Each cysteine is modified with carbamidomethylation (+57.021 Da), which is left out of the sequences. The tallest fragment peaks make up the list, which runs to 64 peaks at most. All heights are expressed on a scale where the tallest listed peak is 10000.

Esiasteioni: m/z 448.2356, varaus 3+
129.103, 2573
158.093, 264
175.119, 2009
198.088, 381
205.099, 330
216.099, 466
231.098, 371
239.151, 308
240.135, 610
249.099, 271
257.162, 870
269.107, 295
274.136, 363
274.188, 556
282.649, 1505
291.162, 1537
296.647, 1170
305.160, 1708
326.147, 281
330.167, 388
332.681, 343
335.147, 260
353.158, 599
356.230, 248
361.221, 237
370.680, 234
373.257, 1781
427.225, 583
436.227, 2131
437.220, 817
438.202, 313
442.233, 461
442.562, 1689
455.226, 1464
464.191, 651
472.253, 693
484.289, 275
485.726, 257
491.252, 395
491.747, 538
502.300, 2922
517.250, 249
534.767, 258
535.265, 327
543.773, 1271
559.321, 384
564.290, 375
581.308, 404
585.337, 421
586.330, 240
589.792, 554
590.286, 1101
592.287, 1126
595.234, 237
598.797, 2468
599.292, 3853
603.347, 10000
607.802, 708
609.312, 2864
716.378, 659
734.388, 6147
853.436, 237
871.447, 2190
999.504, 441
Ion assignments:
y(1)	175.12
y(2)	274.19
y(3)	373.26
y(4)	502.30
y(5)	603.35
y(6)	734.39
y(7)	871.45
y(7)(2+)	436.23
y(8)	999.50
y(9)(2+)	543.77
y(10)(2+)	607.80
b(2)	257.16
b(4)	472.25
b(5)	609.31
b(5)(2+)	305.16
b(6)(2+)	370.68
b(8)(2+)	485.73
b(9)(2+)	535.27
y(1)-NH3	158.09
y(3)-NH3	356.23
y(4)-H2O	484.29
y(5)-H2O	585.34
y(6)-H2O	716.38
y(7)-H2O	853.44
y(7)-H2O(2+)	427.23
y(8)-H2O(2+)	491.25
y(8)-NH3(2+)	491.75
y(9)-H2O(2+)	534.77
y(10)-H2O(2+)	598.80
y(10)-NH3(2+)	599.29
b(2)-H2O	239.15
b(2)-NH3	240.14
b(4)-NH3	455.23
b(5)-NH3	592.29
b(5)-NH3(2+)	296.65
precursor-H2O(3+)	442.23
precursor-NH3(3+)	442.56
int QS-H2O	198.09
int QS	216.10
int TE	231.10
int HM	269.11
int TEV	330.17
int SQH-H2O	335.15
int SQH	353.16
Best match: KQSQHMTEVVR - very strong
Modifications: none | Formula: C55H95N19O18S | Protein match: Cellular tumor antigen p53 (TP53, P04637) | Location: 164-174 | Measured neutral mass: 1341.685 Da | Cleavage: one end was not made by the enzyme | Order not shown by the fragments: none

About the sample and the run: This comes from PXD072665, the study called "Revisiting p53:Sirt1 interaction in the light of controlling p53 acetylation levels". Species of origin: Homo sapiens. Sample conditions: material: recombinant acetylated p53 with Sirt1; genotype: p53 wild type (tetrameric), acetylated by p300; treatment: Sirt1 deacetylation with NAD+; time: 0 min after Sirt1 addition; extract: ArgC digest. The method of fragmentation was HCD.